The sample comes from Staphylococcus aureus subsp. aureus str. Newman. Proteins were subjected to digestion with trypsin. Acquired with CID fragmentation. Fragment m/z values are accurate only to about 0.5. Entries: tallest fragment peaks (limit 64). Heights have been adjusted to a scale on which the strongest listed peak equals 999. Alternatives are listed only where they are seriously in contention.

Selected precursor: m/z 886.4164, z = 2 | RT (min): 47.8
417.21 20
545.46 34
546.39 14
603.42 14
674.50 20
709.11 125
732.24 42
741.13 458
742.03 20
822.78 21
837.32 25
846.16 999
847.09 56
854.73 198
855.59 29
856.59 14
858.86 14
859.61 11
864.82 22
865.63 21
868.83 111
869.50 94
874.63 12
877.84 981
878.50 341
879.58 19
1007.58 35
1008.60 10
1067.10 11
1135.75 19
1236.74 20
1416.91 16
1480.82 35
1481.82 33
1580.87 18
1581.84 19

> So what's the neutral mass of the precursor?
The calculation (m/z − 1.00728) × 2 returns 1770.818 Da.

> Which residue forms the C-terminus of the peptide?
That is arginine (R).

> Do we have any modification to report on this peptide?
Yes, it carries oxidation on M4.

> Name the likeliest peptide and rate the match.
QYPM(+15.99)TQEGFEKLER (prob. 0.99)

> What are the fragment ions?
mz,ion
417.21,y3
545.46,y4
546.39,y4 isotope
674.50,y5
741.13,y12++
822.78,y13++
877.84,precursor-H2O++
878.50,y7
879.58,y7 isotope
1007.58,y8
1008.60,y8 isotope
1236.74,y10
1480.82,y12
1481.82,y12 isotope